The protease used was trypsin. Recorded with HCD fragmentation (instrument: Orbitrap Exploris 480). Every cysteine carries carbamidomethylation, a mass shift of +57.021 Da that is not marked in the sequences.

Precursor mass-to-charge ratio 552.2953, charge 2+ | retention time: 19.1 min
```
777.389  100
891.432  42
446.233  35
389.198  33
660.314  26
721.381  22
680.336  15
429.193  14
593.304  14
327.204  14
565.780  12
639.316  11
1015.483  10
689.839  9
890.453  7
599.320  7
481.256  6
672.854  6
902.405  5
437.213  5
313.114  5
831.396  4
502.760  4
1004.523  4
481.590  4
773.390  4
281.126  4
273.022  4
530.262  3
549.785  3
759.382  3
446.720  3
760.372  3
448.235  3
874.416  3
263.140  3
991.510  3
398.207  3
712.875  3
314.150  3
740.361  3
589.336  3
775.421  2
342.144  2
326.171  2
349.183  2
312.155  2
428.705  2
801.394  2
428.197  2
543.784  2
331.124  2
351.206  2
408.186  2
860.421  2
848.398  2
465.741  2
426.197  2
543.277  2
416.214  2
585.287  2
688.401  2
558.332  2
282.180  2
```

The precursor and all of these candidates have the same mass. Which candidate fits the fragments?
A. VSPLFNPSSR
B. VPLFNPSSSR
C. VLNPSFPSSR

C
For the b and y ions, the match counts are 4 for A, 3 for B and 10 for C.

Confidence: 99%
Ion assignments: b(3) 327.204 | y(3) 349.183 | y(7)++ 389.198 | y(8)-H2O++ 437.213 | y(4) 446.233 | y(9)++ 502.760 | parent-NH3++ 543.784 | y(5) 593.304 | y(6) 680.336 | y(7)-H2O 759.382 | y(7) 777.389 | y(8) 891.432 | y(9) 1004.523